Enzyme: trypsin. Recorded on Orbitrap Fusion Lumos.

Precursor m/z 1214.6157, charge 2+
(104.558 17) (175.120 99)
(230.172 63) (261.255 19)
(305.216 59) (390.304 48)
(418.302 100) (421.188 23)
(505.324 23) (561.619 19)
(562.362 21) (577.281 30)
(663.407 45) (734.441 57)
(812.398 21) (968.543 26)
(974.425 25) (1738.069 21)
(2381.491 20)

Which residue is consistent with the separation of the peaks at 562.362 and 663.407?
Taking the difference yields 101.045, in agreement with threonine (T), residue mass 101.048.

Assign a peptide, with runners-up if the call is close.
(tmtpro)-ISGTAFSVGSGSVYAYGVMDR, probability 99%

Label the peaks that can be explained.
175.120: y1; 305.216: whole tag; 390.304: a1; 418.302: b1; 421.188: y3; 562.362: b3; 577.281: y5; 663.407: b4; 734.441: b5; 968.543: b7

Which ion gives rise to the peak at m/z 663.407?
m/z 663.407 represents b4, namely the first 4 residues (ISGT), charge 1+.

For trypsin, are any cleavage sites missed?
Zero missed sites.